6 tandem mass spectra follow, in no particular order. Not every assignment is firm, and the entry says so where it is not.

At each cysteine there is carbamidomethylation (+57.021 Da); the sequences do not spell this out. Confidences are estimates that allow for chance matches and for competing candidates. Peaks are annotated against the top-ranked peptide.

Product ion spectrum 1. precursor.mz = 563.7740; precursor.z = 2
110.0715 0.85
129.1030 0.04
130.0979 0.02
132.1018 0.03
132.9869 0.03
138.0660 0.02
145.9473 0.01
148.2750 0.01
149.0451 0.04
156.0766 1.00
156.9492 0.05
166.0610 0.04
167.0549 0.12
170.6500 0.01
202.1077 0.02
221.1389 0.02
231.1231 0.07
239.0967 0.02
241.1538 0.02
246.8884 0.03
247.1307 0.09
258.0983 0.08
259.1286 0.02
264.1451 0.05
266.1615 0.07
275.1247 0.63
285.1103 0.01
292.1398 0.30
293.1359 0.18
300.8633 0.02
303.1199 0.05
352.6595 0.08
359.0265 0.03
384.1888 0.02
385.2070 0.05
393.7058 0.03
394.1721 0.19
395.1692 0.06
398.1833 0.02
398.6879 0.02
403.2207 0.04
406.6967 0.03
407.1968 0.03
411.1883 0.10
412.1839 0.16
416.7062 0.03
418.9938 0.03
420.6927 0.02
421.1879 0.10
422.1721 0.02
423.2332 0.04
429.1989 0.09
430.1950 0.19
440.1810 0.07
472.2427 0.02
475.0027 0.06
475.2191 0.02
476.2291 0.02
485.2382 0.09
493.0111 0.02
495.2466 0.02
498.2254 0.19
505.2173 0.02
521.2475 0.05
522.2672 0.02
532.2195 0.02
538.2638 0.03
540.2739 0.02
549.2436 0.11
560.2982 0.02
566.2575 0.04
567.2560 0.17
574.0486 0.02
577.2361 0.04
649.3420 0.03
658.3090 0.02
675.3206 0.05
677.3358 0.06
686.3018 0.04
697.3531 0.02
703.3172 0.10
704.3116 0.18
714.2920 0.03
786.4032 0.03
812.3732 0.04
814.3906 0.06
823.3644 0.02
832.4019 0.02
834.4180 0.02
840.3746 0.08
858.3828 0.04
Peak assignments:
H immonium: 110.0715
a2: 247.1307
b2: 275.1247
a3: 384.1888
b3-H2O: 394.1721
b3: 412.1839
a4: 521.2475
b4: 549.2436
a5: 658.3090
b5: 686.3018
b6: 823.3644
Call: HHHHHHQR at M+1
Probability correct: 90%
Elemental formula: C47H64N24O10; Backbone bonds with an ion: 5 of 7; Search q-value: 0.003

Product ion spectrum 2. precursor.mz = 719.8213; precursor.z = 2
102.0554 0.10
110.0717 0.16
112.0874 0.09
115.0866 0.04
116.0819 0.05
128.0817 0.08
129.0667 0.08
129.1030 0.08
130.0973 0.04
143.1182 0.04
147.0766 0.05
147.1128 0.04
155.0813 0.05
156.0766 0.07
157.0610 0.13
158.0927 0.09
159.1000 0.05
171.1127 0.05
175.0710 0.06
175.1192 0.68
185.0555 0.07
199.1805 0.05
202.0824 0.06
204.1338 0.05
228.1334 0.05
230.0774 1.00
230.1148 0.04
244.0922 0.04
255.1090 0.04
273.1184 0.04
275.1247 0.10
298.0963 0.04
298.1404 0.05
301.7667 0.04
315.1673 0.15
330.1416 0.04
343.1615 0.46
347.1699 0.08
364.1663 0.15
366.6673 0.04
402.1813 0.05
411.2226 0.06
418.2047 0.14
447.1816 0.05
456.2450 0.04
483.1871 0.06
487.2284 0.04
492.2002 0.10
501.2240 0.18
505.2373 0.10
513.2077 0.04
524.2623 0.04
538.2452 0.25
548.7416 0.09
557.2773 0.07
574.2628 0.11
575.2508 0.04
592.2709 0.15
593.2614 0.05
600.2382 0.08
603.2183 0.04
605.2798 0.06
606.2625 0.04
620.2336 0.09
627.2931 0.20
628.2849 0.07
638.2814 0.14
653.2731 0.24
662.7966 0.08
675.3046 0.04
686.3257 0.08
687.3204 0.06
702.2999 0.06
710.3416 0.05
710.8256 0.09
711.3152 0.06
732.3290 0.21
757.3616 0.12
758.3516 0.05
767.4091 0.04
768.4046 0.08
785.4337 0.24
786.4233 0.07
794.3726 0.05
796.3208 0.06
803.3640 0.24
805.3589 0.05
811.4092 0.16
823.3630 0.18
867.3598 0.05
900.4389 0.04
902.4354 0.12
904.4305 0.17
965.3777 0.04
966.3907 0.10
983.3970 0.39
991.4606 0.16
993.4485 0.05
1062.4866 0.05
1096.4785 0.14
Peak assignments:
H immonium: 110.0717
y1-H2O: 129.1030
y1: 147.1128
a2: 202.0824
y2: 204.1338
b2: 230.0774
a3: 315.1673
b3: 343.1615
y3: 364.1663
b4: 456.2450
y8++: 492.2002
y4: 501.2240
b9++: 538.2452
y9++: 548.7416
y10++: 605.2798
y5: 638.2814
y11++: 662.7966
y7: 823.3630
y8: 983.3970
y9: 1096.4785
Call: NN(deam)LICGQHHCGK
Probability correct: 85%
Alternative assignments: N(deam)NLICGQHHCGK (confidence 15%)
Elemental formula: C57H91N21O19S2; Backbone bonds with an ion: 10 of 11

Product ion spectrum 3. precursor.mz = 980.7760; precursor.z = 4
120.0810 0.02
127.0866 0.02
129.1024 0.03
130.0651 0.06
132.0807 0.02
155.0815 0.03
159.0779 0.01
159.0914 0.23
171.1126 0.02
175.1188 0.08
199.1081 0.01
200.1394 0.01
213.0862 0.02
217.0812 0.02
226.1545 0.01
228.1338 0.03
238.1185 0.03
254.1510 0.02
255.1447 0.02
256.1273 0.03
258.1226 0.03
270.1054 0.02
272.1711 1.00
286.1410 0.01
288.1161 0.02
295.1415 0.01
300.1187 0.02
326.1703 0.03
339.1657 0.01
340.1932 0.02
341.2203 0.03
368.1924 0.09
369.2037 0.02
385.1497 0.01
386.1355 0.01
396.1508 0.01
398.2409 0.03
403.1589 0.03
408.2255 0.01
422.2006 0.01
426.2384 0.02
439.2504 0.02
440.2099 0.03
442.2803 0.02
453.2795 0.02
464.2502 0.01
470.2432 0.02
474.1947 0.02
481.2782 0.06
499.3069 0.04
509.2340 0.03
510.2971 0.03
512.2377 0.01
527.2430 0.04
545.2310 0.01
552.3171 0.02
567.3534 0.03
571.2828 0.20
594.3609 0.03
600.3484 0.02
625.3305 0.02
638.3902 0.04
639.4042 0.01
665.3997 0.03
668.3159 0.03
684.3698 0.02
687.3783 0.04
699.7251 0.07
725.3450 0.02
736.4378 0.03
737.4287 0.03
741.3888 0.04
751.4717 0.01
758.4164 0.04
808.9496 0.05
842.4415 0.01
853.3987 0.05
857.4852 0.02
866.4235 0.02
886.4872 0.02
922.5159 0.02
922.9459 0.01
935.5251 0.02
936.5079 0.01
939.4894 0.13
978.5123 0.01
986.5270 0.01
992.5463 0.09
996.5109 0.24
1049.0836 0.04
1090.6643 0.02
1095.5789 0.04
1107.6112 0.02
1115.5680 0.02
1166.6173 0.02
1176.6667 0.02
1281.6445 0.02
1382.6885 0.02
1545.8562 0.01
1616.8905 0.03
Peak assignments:
a2: 127.0866
b2: 155.0815
TG internal: 159.0779
W immonium: 159.0914
GL internal: 171.1126
y1: 175.1188
PT internal: 199.1081
NI-CO internal: 200.1394
PN(deam) internal: 213.0862
TD internal: 217.0812
KP internal: 226.1545
NI internal: 228.1338
GPT-H2O internal: 238.1185
PGV internal: 254.1510
y2-NH3: 255.1447
GPT internal: 256.1273
AW internal: 258.1226
b3: 270.1054
y2: 272.1711
y5++: 286.1410
PSD internal: 300.1187
PDL internal: 326.1703
NIL internal: 341.2203
PGVN internal: 368.1924
WTD-H2O internal: 385.1497
WTD internal: 403.1589
b5-H2O: 422.2006
b5: 440.2099
y9++: 470.2432
AWTD internal: 474.1947
PGVNI internal: 481.2782
b6-H2O: 509.2340
b6: 527.2430
y5: 571.2828
PGVNIL internal: 594.3609
y6: 684.3698
y7: 741.3888
b16++: 808.9496
y8: 842.4415
b17++: 857.4852
b9: 866.4235
b19++: 935.5251
y9: 939.4894
y10-H2O: 978.5123
b20++: 992.5463
y10: 996.5109
b21++: 1049.0836
y11: 1095.5789
b11: 1107.6112
y12: 1166.6173
b24++: 1176.6667
y13: 1281.6445
y14: 1382.6885
b15: 1545.8562
b16: 1616.8905
Call: GPN(deam)GLSPEILKPDLIAPGVNILAAWTDAVGPTGLPSDPR
Probability correct: 98%
Elemental formula: C177H283N45O55; Backbone bonds with an ion: 25 of 38; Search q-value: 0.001

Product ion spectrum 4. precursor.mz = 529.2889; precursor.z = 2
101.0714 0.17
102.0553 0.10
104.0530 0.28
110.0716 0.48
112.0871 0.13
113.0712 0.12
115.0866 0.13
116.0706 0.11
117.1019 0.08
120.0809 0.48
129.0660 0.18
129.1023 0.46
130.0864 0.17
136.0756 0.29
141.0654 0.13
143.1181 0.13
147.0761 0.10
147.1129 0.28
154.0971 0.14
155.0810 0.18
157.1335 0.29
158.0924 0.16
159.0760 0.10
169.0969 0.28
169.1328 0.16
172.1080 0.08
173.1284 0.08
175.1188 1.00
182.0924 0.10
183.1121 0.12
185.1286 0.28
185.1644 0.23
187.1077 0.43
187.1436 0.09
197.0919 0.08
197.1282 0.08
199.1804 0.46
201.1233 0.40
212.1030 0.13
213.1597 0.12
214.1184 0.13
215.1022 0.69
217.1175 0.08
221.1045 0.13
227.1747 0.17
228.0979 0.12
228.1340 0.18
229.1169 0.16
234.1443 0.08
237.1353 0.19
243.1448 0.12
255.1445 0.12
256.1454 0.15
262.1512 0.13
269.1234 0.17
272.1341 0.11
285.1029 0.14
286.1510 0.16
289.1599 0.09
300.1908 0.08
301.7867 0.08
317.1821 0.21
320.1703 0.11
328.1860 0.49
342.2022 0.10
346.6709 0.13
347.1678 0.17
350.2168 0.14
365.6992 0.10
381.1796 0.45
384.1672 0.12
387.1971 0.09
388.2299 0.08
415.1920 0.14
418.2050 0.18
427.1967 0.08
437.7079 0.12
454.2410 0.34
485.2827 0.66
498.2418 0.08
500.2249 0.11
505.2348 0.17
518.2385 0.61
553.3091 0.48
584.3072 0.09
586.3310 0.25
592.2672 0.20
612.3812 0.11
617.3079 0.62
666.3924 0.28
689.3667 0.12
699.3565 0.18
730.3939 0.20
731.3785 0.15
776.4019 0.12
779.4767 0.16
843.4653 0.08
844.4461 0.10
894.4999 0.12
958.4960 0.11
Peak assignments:
M immonium: 104.0530
H immonium: 110.0716
y1-H2O: 129.1023
y1-NH3: 130.0864
y1: 147.1129
a2: 187.1077
b2-H2O: 197.0919
b2: 215.1022
y2-NH3: 217.1175
y2: 234.1443
a3: 300.1908
y3-CH4SO: 317.1821
b3: 328.1860
DLI internal: 342.2022
IVH internal: 350.2168
y6++: 365.6992
y3: 381.1796
VHM(ox) internal: 384.1672
y4-CH4SO: 454.2410
y4-H2O: 500.2249
y4: 518.2385
y5-CH4SO: 553.3091
y5: 617.3079
y6-CH4SO: 666.3924
y6: 730.3939
y7-CH4SO: 779.4767
y8-CH4SO: 894.4999
y8: 958.4960
Call: VDLIVHM(ox)SK
Probability correct: 99%
Elemental formula: C46H80N12O14S; Backbone bonds with an ion: 8 of 8; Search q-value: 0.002; Specificity: one end was not made by the enzyme

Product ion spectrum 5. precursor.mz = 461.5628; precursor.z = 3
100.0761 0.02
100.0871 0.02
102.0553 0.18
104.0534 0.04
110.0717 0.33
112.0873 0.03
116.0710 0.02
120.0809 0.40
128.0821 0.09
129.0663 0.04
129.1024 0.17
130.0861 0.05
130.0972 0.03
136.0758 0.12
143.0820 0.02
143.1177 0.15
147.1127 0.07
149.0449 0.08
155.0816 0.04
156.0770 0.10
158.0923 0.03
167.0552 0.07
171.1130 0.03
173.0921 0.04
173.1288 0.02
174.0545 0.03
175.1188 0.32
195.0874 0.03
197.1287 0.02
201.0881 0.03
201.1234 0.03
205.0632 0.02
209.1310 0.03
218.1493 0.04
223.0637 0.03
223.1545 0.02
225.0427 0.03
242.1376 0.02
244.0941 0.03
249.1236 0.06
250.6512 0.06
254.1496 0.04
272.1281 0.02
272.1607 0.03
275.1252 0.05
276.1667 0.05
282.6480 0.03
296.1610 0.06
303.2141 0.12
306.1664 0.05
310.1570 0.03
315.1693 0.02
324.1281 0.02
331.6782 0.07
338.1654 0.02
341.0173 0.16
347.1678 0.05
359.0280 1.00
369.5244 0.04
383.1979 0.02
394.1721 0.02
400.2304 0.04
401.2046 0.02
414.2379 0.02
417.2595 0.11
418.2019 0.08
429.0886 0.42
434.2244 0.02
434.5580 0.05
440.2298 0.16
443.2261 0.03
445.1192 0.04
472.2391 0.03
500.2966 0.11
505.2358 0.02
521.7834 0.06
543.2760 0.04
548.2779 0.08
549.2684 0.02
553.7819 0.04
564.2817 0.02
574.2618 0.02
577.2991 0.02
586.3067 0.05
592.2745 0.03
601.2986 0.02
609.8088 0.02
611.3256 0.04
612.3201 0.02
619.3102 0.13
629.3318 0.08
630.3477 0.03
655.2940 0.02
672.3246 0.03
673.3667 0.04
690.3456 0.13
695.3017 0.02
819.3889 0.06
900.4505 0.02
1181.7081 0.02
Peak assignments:
E immonium: 102.0553
M immonium: 104.0534
R-NH3 immonium: 112.0873
F immonium: 120.0809
y1-NH3: 158.0923
y1: 175.1188
y3++: 209.1310
a2: 249.1236
y4-CH4SO++: 250.6512
y4++: 282.6480
y2: 303.2141
b5++: 310.1570
y5-CH4SO++: 315.1693
y5-H2O++: 338.1654
y5++: 347.1678
y9+++: 369.5244
y3-NH3: 400.2304
EK(me)E internal: 401.2046
y3: 417.2595
y7++: 418.2019
precursor-CH4SO+++: 440.2298
EK(me)EA internal: 472.2391
y4-CH4SO: 500.2966
y9-CH4SO++: 521.7834
b4: 548.2779
y9++: 553.7819
y4: 564.2817
b5-H2O: 601.2986
b5: 619.3102
y5-CH4SO: 629.3318
b6-H2O: 672.3246
b6: 690.3456
b7: 819.3889
y8-CH4SO: 900.4505
Call: FEK(me)EAAEM(ox)NKR
Probability correct: 65%
Alternative assignments: FEKE(me)AAEM(ox)NKR (confidence 20%)

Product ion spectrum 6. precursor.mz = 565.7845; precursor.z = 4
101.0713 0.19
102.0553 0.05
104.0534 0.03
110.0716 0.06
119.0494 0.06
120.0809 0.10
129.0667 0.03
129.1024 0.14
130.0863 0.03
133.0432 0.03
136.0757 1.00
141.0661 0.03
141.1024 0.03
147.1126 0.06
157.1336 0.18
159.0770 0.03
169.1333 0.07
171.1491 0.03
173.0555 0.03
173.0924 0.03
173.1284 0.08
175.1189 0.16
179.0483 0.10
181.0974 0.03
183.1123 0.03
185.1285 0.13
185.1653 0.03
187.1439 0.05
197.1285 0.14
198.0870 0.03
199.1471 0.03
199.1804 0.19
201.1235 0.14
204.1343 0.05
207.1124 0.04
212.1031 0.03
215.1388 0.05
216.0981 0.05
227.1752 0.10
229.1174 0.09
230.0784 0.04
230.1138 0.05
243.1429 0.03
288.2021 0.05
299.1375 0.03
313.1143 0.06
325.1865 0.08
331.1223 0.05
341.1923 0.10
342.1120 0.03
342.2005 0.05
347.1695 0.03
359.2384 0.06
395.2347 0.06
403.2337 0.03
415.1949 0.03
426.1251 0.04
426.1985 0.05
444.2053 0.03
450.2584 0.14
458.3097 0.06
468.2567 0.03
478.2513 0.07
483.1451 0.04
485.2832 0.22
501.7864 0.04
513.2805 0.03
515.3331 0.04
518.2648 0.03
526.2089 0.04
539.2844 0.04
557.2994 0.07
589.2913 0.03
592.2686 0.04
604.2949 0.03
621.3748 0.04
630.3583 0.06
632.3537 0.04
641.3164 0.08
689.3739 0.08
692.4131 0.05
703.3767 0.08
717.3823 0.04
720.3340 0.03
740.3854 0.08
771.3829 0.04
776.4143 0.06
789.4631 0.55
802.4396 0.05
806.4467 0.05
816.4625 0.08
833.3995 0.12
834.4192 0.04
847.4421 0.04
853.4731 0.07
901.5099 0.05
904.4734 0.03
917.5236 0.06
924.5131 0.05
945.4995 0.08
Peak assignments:
H immonium: 110.0716
y1-H2O: 129.1024
y1-NH3: 130.0863
Y immonium: 136.0757
y1: 147.1126
a2: 199.1804
y2: 204.1343
GTA-H2O internal: 212.1031
b2: 227.1752
GTA internal: 230.1138
DNT-H2O internal: 313.1143
DNT internal: 331.1223
y3: 341.1923
b3: 342.2005
y4: 478.2513
y9++: 513.2805
b5-H2O: 539.2844
b5: 557.2994
y5: 641.3164
y6: 740.3854
y7: 853.4731
y8: 924.5131
Call: ILDNTYGNGTANTALVYHHGK at M+1
Probability correct: 85%
Alternative assignments: ILDNTYGN(deam)GTANTALVYHHGK (confidence 10%)
Elemental formula: C99H151N29O32; Backbone bonds with an ion: 12 of 20; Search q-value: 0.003

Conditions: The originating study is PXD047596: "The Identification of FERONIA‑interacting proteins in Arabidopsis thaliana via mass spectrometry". The sample analysed here came from Arabidopsis thaliana. The protease here was trypsin. Instrument = Q Exactive HF-X; fragmentation = HCD.